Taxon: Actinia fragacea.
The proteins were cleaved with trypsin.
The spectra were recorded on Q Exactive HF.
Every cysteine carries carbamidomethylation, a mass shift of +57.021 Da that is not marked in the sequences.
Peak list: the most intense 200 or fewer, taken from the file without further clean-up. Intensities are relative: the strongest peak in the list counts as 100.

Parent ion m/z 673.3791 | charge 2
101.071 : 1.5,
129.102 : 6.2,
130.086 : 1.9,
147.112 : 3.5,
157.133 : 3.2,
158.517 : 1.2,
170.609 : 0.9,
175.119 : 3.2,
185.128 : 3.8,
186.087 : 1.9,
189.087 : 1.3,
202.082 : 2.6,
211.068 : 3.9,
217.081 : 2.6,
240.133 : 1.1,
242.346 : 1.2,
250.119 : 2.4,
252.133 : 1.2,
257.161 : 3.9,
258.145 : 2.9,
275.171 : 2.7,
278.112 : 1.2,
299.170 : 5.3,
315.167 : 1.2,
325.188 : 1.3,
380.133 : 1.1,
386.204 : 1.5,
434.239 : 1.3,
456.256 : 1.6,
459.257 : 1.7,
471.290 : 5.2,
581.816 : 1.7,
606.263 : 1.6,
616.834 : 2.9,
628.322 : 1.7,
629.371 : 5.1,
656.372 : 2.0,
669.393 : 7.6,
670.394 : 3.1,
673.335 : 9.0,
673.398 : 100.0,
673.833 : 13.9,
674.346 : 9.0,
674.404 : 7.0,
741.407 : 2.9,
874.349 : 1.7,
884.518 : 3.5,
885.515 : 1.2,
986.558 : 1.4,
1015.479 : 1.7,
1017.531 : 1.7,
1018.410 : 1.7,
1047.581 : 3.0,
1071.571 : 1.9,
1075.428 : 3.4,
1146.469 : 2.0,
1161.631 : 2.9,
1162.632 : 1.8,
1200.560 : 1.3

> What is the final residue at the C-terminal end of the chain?
Lysine, i.e. K.

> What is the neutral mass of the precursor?
(m/z − 1.00728) × 2 = 1344.744 Da.

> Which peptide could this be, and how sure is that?
LANYSKPTPVQK
Est. probability: 99%

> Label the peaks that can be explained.
669.393 → y6
129.102 → y1-18
299.170 → b3
471.290 → y4
257.161 → y2-18
185.128 → b2
147.112 → y1
884.518 → y8
157.133 → a2
670.394 → y6 M+1
1047.581 → y9
1161.631 → y10
258.145 → y2-17
616.834 → y11^2+
275.171 → y2
250.119 → internal NY-28
130.086 → y1-17
1071.571 → b10
186.087 → internal AN
1162.632 → y10 M+1
101.071 → imm. Q
325.188 → internal PVQ
885.515 → y8 M+1
278.112 → internal NY

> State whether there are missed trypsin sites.
Missed sites: 0.

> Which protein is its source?
RNA helicase (LOC116291799, A0A6P8HGB7, Actinia tenebrosa), residues 205 to 216.

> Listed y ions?
y1, y2, y4, y6, y8, y9, y10 and y11.